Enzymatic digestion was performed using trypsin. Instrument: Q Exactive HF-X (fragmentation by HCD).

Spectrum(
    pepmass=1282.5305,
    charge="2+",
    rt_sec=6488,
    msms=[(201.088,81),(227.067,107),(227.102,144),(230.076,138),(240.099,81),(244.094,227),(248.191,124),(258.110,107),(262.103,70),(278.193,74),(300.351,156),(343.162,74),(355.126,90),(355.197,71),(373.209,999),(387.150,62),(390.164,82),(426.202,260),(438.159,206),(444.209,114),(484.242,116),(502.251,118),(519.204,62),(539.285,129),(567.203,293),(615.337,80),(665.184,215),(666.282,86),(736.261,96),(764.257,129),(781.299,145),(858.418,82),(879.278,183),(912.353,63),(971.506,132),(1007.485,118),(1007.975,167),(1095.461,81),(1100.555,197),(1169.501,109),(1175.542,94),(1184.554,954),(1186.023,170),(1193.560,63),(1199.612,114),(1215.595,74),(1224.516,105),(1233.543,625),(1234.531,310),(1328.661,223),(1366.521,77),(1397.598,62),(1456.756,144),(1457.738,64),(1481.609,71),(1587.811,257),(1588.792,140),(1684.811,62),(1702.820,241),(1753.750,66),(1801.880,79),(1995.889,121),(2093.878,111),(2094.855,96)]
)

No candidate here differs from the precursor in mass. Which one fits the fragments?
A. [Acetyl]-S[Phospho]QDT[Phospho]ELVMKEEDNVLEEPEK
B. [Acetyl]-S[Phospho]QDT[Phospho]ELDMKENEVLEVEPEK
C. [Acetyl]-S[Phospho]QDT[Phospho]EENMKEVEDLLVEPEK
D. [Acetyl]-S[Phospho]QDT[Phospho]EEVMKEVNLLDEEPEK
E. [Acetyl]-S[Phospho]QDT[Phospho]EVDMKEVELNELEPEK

It is E, [Acetyl]-S[Phospho]QDT[Phospho]EVDMKEVELNELEPEK. Matches (b and y ions) = 3 for A, 3 for B, 3 for C, 3 for D and 12 for E.

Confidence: very strong, 99%
Peak assignments:
  373.209 y3
  502.251 y4
  615.337 y5
  858.418 y7
  971.506 y8
  1100.555 y9
  1199.612 y10
  1328.661 y11
  1456.756 y12
  1587.811 y13
  1702.820 y14
  1801.880 y15
  355.197 y3-18
  484.242 y4-18
  1684.811 y14-18
  1007.485 y17-98^2
  1169.501 y19-17^2
  240.099 b2-98
  355.126 b3-98
  665.184 b5-98
  764.257 b6-98
  879.278 b7-98
  1366.521 b11-98
  2093.878 b17-98
  1233.543 precursor-98^2
  227.102 internal-EP
  244.094 internal-QD